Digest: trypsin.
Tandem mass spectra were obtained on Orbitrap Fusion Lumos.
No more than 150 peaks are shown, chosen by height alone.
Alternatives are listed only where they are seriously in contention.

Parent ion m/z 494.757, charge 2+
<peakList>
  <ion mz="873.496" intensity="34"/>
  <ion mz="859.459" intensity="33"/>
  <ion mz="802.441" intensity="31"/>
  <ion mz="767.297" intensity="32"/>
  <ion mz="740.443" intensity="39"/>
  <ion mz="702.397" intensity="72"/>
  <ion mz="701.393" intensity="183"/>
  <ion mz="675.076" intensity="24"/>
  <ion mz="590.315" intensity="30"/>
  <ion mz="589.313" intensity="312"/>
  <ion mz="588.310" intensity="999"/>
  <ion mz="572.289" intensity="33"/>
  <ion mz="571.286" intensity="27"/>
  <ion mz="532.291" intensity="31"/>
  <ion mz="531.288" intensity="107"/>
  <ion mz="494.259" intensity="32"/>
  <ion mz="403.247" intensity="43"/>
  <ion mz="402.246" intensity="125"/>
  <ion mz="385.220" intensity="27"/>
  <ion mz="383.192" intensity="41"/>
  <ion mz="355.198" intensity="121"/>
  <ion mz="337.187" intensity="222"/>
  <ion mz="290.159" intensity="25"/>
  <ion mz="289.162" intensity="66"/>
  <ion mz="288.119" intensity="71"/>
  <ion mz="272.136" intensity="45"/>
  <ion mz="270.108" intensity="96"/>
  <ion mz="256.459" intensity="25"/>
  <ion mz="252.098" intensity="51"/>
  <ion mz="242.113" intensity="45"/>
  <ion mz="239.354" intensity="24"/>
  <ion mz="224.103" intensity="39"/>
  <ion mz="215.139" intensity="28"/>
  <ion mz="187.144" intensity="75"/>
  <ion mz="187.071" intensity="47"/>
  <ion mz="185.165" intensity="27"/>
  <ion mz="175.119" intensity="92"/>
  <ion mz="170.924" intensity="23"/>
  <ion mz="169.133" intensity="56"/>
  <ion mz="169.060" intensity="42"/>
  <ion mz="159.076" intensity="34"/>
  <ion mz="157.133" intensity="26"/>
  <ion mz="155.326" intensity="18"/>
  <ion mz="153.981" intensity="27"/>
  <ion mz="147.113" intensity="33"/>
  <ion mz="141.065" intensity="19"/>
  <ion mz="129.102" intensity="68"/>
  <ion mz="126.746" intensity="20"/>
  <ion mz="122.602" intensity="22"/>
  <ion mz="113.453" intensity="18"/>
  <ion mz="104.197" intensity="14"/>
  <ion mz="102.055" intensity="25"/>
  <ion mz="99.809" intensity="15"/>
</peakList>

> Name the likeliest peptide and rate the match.
EGTIGEINR [confident, 99%]

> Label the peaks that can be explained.
102.055 → a1
159.076 → a2
169.060 → b2-H2O
175.119 → y1
187.071 → b2
187.144 → int(TI-CO)
215.139 → int(TI)
270.108 → b3-H2O
272.136 → y2-NH3
288.119 → b3
289.162 → y2
383.192 → b4-H2O
385.220 → y3-NH3
402.246 → y3
403.247 → y3 13C
531.288 → y4
532.291 → y4 13C
571.286 → y5-NH3
588.310 → y5
589.313 → y5 13C
590.315 → y5 13C2
701.393 → y6
702.397 → y6 13C
802.441 → y7
859.459 → y8